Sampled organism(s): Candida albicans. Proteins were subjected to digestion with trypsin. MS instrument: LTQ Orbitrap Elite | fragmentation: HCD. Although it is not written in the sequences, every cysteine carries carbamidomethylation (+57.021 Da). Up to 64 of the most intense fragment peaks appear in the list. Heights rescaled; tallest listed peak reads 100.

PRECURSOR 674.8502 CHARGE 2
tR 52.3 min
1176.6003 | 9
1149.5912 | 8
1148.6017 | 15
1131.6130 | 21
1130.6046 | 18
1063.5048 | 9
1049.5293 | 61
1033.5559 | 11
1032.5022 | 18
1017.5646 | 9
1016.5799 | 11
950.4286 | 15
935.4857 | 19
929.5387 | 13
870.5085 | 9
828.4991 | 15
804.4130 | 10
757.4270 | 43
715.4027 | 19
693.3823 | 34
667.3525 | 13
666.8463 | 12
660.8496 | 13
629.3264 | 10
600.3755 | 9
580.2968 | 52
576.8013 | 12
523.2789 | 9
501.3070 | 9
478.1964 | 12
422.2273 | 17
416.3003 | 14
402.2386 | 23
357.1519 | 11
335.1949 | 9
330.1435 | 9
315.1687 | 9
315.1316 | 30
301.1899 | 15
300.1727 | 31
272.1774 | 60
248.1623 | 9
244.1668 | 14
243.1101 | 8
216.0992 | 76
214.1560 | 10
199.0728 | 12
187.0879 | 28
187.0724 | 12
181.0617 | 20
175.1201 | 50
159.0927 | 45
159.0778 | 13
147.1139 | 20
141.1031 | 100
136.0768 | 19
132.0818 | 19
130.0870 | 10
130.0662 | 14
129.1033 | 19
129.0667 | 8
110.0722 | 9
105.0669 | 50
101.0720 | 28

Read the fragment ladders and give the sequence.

The precursor's neutral mass is 1347.686 Da, given m/z 674.8502 and charge 2+.

With water plus a proton (19.018) as the starting point, the y ladder from the C-terminus reads:
y1 147.1139: +128.0961 = K
y2 248.1623: +101.0484 = T
y3 335.1949: +87.0326 = S
y4 422.2273: +87.0324 = S
y5 523.2789: +101.0516 = T
y6 580.2968: +57.0179 = G
y7 693.3823: +113.0855 = L/I
y9 935.4857: +242.1034 = a gap (could be N + Q, in either order)
y10 1049.5293: +114.0436 = N
From the last y ion to the intact peptide (MH+): 299.16 = a gap (could be L/I + W, in either order)

Putting the steps together: [299.16]N[242.1034]LGTSSTK. This is not a full sequence. L = Leu or Ile.

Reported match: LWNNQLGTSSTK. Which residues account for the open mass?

299.16 Da is LW, whose residues add up to 299.163.
242.1034 Da is NQ, whose residues add up to 242.102.
Calculated mass 1347.678 Da; observed 1347.686 Da.

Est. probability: 99%
Ion assignments:
- 101.07: imm. Q
- 129.10: y1-H2O
- 130.09: y1-NH3
- 147.11: y1
- 159.09: imm. W
- 248.16: y2
- 272.18: a2
- 300.17: b2
- 335.19: y3
- 357.15: internal NNQ
- 422.23: y4
- 523.28: y5
- 580.30: y6
- 693.38: y7
- 804.41: y8-NH3
- 935.49: y9
- 1032.50: y10-NH3
- 1049.53: y10
Apparently also in the isolation window: SQNSTLDVVTGPK, 2+, precursor 673.35. Ions: b2 216.10, y2 244.17, y3 301.19, b3 330.14, y4 402.24, y5 501.31, y6 600.38, y7 715.40, y9 929.54